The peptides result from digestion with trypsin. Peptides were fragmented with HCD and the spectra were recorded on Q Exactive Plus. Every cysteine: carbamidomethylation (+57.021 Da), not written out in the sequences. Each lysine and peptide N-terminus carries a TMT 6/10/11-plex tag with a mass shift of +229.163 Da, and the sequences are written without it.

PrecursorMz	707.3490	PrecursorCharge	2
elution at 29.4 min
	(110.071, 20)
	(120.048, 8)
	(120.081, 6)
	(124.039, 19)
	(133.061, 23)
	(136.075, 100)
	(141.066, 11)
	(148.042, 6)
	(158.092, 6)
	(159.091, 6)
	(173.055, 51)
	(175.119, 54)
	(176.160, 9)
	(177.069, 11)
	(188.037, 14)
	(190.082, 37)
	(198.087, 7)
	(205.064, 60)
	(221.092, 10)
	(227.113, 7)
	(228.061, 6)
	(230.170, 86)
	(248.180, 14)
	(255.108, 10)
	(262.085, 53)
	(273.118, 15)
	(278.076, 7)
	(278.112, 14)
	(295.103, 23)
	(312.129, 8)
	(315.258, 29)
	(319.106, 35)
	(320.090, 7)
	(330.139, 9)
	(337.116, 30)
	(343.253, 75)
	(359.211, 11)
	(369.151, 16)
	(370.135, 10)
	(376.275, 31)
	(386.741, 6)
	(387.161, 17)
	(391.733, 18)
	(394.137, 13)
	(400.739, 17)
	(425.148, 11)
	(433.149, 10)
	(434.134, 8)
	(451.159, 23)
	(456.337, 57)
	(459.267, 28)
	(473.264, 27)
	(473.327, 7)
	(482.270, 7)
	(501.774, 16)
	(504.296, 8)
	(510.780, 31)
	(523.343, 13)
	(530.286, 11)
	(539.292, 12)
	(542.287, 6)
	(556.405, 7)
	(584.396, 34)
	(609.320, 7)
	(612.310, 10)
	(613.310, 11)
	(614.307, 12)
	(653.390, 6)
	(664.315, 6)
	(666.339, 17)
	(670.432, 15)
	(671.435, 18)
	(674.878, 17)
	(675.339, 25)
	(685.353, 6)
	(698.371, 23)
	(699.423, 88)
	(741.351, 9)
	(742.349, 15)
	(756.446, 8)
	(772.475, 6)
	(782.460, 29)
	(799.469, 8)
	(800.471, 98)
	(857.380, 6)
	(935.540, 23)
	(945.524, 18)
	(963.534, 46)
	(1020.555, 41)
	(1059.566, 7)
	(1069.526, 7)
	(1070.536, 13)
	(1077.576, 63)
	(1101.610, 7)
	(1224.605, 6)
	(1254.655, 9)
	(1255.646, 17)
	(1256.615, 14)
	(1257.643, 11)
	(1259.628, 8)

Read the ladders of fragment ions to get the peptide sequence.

The 2+ precursor at m/z 707.3490 corresponds to a neutral mass of 1412.683 Da.

From a start of water plus a proton (19.018), the y ions read from the C-terminal end:
y1 133.061: +114.043 = N
y2 190.082: +57.021 = G
y3 337.116: +147.034 = M(+15.99)
y4 394.137: +57.021 = G
y5 451.159: +57.022 = G
Difference between MH+ and the last y ion: 962.53 = an unresolved gap

b series | from N-terminus | start H+ (1.007):
b1 343.253: +342.246 = L/I with the terminal +229.16
b2 456.337: +113.084 = L/I
b3 584.396: +128.059 = Q
b4 699.423: +115.027 = D
b5 800.471: +101.048 = T
b6 963.534: +163.063 = Y
b7 1020.555: +57.021 = G
b8 1077.576: +57.021 = G
b9 1224.605: +147.029 = M(+15.99)
From the last b ion to the whole peptide (MH+ - H2O): 171.08 = a mass that would fit G + N

IIQDTYGGM[+15.9949]GN matches; calculated mass 1412.681 Da. Note that the steps do not separate L from I.

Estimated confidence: confident, 99%
Peak annotations:
  133.061 y1
  190.082 y2
  337.116 y3
  394.137 y4
  451.159 y5
  343.253 b1
  456.337 b2
  584.396 b3
  699.423 b4
  800.471 b5
  963.534 b6
  1020.555 b7
  1077.576 b8
  1224.605 b9
  173.055 y2-NH3
  273.118 y3-CH4SO
  319.106 y3-H2O
  320.090 y3-NH3
  330.139 y4-CH4SO
  387.161 y5-CH4SO
  434.134 y5-NH3
  782.460 b5-H2O
  945.524 b6-H2O
  1059.566 b8-H2O
  315.258 a1
  556.405 a3
  772.475 a5
  935.540 a6
  177.069 GM[+15.9949]-CO internal
  205.064 GM[+15.9949] internal
  221.092 YG internal
  262.085 GGM[+15.9949] internal
  278.112 YGG internal
  425.148 YGGM[+15.9949] internal
  136.075 imm. Y
  230.170 cleaved tag